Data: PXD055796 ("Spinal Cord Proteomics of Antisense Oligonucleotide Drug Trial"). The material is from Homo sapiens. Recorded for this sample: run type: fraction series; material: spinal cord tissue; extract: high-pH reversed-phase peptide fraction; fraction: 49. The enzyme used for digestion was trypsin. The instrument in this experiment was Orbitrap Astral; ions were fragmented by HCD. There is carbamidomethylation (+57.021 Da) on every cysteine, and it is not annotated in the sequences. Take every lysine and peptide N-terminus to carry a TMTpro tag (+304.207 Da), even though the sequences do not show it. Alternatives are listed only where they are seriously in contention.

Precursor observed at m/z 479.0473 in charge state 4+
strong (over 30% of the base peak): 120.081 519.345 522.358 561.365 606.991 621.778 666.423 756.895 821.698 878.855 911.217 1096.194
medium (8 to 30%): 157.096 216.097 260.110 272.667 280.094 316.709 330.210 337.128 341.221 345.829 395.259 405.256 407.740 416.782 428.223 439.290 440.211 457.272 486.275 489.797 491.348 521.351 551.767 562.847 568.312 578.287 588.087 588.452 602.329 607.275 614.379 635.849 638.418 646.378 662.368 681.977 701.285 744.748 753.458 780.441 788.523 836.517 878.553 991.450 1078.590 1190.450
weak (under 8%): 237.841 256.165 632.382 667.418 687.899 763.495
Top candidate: TLFLGVTNLQAK
Posterior probability: 99%
Formula: C76[13C]14H151N17[15N]4O23
Theoretical neutral mass: 1912.1643 Da
Error: -2.2 ppm
Matched intensity: 18%
Bonds covered: 5 of 11
Interpreted peaks:
522.358 → y2
763.495 → y4
489.797 → y6^2
519.345 → b2
836.517 → b5
491.348 → a2
638.418 → a3
120.081 → immonium F